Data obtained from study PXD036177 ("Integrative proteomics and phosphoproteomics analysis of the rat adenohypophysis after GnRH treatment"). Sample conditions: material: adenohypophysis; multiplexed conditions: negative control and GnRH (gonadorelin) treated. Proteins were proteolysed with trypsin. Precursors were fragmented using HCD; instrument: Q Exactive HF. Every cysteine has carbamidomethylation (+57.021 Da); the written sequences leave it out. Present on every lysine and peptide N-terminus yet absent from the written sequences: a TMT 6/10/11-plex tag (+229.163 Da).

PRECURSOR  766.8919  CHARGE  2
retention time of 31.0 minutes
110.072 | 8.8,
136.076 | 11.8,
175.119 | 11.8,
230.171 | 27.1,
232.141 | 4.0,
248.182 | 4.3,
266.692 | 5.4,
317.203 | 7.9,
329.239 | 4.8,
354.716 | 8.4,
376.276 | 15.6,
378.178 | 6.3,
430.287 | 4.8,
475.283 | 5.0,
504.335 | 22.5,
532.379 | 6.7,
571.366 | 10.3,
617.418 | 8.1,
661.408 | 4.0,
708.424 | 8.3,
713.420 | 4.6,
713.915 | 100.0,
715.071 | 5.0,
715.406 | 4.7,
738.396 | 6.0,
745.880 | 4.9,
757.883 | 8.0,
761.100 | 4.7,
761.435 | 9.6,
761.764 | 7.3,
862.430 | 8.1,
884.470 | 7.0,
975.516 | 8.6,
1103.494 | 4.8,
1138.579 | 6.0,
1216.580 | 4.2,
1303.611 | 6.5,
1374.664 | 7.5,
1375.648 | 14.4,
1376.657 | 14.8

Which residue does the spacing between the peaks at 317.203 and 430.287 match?
The interval measures 113.084 and matches leucine or isoleucine (L/I), residue mass 113.084.

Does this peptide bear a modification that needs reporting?
Modifications to report: none.

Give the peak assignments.
175.119 = y1, 232.141 = y2, 1103.494 = y9, 1216.580 = y10, 317.203 = b1, 430.287 = b2, 862.430 = b6, 975.516 = b7, 1138.579 = b8, 378.178 = y3-NH3, 757.883 = p-H2O^2+, 136.076 = imm(Y), 230.171 = cleaved tag

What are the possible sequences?
1. SLCSQGLYYGR, secure, 99%

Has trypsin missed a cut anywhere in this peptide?
None.

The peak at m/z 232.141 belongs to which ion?
The ion observed at m/z 232.141 is y2. It represents the last 2 residues (GR), charge 1+.

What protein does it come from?
Ribosomal oxygenase 2 (Riox2, Q8CFC1), residues 88 to 98 (not unique: other genes encoding it, 2).